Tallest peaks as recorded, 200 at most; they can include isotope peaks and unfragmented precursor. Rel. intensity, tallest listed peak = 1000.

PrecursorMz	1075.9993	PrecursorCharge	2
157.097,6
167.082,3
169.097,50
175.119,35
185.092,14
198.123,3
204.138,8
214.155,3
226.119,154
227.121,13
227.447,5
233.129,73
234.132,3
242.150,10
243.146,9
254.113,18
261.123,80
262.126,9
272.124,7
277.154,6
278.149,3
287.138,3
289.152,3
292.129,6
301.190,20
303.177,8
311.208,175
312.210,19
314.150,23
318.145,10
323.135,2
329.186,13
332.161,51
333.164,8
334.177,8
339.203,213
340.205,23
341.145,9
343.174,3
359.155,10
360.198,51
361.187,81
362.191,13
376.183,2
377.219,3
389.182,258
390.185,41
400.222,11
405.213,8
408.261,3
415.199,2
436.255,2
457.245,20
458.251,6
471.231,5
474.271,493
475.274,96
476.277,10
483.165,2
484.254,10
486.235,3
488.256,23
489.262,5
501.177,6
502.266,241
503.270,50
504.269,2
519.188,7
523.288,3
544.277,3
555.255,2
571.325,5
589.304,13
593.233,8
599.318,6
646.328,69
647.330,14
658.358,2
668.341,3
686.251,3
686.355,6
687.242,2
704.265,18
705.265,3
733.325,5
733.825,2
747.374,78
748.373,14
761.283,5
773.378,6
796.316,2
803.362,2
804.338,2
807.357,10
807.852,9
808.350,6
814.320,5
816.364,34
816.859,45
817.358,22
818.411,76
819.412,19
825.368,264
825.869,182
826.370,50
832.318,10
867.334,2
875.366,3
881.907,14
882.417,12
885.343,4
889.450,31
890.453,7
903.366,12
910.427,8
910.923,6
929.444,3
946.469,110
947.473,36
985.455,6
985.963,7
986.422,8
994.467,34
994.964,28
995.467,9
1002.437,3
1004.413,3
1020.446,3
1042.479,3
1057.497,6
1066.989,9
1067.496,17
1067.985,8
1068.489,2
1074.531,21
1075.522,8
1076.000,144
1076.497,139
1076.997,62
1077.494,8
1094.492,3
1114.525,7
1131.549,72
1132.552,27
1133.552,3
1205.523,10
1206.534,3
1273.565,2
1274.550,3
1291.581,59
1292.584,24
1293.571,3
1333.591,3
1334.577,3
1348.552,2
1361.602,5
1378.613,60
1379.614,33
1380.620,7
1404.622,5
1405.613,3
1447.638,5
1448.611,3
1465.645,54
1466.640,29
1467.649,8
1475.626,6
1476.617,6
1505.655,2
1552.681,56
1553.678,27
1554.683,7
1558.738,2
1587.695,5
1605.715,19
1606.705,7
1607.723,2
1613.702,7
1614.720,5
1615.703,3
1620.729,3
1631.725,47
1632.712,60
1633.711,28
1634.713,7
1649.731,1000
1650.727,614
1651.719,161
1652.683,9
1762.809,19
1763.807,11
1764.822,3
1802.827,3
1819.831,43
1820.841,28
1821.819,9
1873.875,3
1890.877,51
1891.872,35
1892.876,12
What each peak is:
- int. PS-CO, 157.097
- int. PS-H2O, 167.082
- int. PA, 169.097
- y1, 175.119
- int. PS, 185.092
- int. PAG, 226.119
- int. PAG isotope, 227.121
- a2, 233.129
- a2 isotope, 234.132
- int. AGI, 242.150
- int. PSS-H2O, 254.113
- b2, 261.123
- b2 isotope, 262.126
- int. PSS, 272.124
- y2, 303.177
- b3-H2O, 314.150
- b3, 332.161
- b3 isotope, 333.164
- int. PAGI, 339.203
- int. PAGI isotope, 340.205
- y3-NH3, 343.174
- int. PSSS, 359.155
- y3, 360.198
- a4, 361.187
- a4 isotope, 362.191
- b4, 389.182
- b4 isotope, 390.185
- int. PAGIP, 436.255
- y4-NH3, 471.231
- a5, 474.271
- a5 isotope, 475.274
- a5 2nd isotope, 476.277
- b5-H2O, 484.254
- y4, 488.256
- y4 isotope, 489.262
- b5, 502.266
- b5 isotope, 503.270
- b5 2nd isotope, 504.269
- int. PSSSC[Carbamidomethyl], 519.188
- int. PAGIPS, 523.288
- a6, 571.325
- y5, 589.304
- b6, 599.318
- y6, 646.328
- y6 isotope, 647.330
- a7, 658.358
- b7-H2O, 668.341
- b7, 686.355
- y15^2+, 733.325
- y15^2+ isotope, 733.825
- y7, 747.374
- y7 isotope, 748.373
- b8, 773.378
- y17-H2O^2+, 816.364
- y17-NH3^2+, 816.859
- y17-NH3^2+ isotope, 817.358
- y8, 818.411
- y8 isotope, 819.412
- y17^2+, 825.368
- y17^2+ isotope, 825.869
- y17^2+ 2nd isotope, 826.370
- y18^2+, 881.907
- y9, 889.450
- y9 isotope, 890.453
- y19^2+, 910.427
- y19^2+ isotope, 910.923
- y10-NH3, 929.444
- y10, 946.469
- y10 isotope, 947.473
- y21-H2O^2+, 985.455
- y21-H2O^2+ isotope, 985.963
- y21^2+, 994.467
- y21^2+ isotope, 994.964
- y21^2+ 2nd isotope, 995.467
- b10-H2O, 1002.437
- b10, 1020.446
- y11-NH3, 1057.497
- p-H2O^2+, 1066.989
- p-H2O^2+ isotope, 1067.496
- p^2+, 1076.000
- p^2+ isotope, 1076.497
- p^2+ 2nd isotope, 1076.997
- p^2+ 3rd isotope, 1077.494
- y12-NH3, 1114.525
- y12, 1131.549
- y12 isotope, 1132.552
- y12 2nd isotope, 1133.552
- b12, 1205.523
- b12 isotope, 1206.534
- y13-H2O, 1273.565
- y13-NH3, 1274.550
- y13, 1291.581
- y13 isotope, 1292.584
- b14, 1333.591
- y14, 1378.613
- y14 isotope, 1379.614
- y14 2nd isotope, 1380.620
- b15, 1404.622
- b15 isotope, 1405.613
- y15-H2O, 1447.638
- y15-NH3, 1448.611
- y15, 1465.645
- y15 isotope, 1466.640
- y15 2nd isotope, 1467.649
- b16, 1505.655
- y16, 1552.681
- y16 isotope, 1553.678
- y16 2nd isotope, 1554.683
- y17-H2O, 1631.725
- y17-NH3, 1632.712
- y17-NH3 isotope, 1633.711
- y17-NH3 2nd isotope, 1634.713
- y17, 1649.731
- y17 isotope, 1650.727
- y17 2nd isotope, 1651.719
- y18, 1762.809
- y18 isotope, 1763.807
- y18 2nd isotope, 1764.822
- y19, 1819.831
- y19 isotope, 1820.841
- y20, 1890.877
- y20 isotope, 1891.872
- y20 2nd isotope, 1892.876
Hits: {"YPAGIPSSSC[Carbamidomethyl]GQGAATGTQGQR": 0.99}
Molecular formula: C87H139N29O33S
Calculated mass: 2149.9811 Da
Precursor error: +1.4 ppm
Explained intensity: 91%
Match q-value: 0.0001
Observed mass: 2149.984 Da
Order taken from the database: G11-Q12

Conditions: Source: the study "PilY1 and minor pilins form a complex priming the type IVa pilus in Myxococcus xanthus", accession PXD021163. The sample derives from Myxococcus xanthus DK 1622. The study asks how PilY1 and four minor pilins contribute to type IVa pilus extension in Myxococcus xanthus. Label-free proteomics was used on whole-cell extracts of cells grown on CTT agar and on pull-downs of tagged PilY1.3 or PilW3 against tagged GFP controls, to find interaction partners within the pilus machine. Cleaved with trypsin. Analysis was carried out on Q Exactive.